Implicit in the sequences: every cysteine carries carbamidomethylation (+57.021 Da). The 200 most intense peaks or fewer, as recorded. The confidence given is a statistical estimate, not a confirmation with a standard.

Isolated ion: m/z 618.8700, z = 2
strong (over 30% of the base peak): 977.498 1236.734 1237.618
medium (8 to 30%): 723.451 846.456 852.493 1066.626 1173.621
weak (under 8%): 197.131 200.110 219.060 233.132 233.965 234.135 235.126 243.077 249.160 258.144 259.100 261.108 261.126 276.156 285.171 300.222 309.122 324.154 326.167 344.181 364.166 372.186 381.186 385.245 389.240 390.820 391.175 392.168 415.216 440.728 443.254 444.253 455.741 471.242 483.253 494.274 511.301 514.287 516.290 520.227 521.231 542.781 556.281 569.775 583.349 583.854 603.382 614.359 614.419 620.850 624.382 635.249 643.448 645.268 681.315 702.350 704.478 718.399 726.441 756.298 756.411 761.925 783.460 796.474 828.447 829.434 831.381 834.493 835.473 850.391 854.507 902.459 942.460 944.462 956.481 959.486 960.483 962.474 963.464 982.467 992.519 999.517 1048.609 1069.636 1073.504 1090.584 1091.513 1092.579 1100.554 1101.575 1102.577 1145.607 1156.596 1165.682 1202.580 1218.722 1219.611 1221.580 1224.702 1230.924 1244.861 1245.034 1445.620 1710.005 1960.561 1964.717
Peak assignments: 511.301 y4, 624.382 y5, 723.451 y6, 852.493 y7, 1066.626 y8, 583.349 y9++, 385.245 b3, 514.287 b4, 726.441 b6, 381.186 y3-NH3, 494.274 y4-NH3, 835.473 y7-NH3, 1048.609 y8-H2O, 1236.734 precursor, 583.854 y9++ iso1
Sequence: AVK[hydroxyisobutyryl]EVLLNHK (high, 90%)
Modifications: hydroxyisobutyrylation on K3
Precursor error: +1.4 ppm
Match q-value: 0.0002
Protein: Cytochrome P450 2E1 (Cyp2e1, Q05421)
Position in protein: 85-94
Organism: Mus musculus
Measured neutral mass: 1235.725 Da
Residues the ladder does not order: L7-K10

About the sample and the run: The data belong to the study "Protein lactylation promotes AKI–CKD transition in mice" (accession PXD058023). Source organism: Mus musculus. Sample details: material: kidney. The proteins had been digested by trypsin. The instrument in this experiment was timsTOF Pro. Peaks come from MaxQuant's processed lists, in which most multiply charged fragments are given as 1+.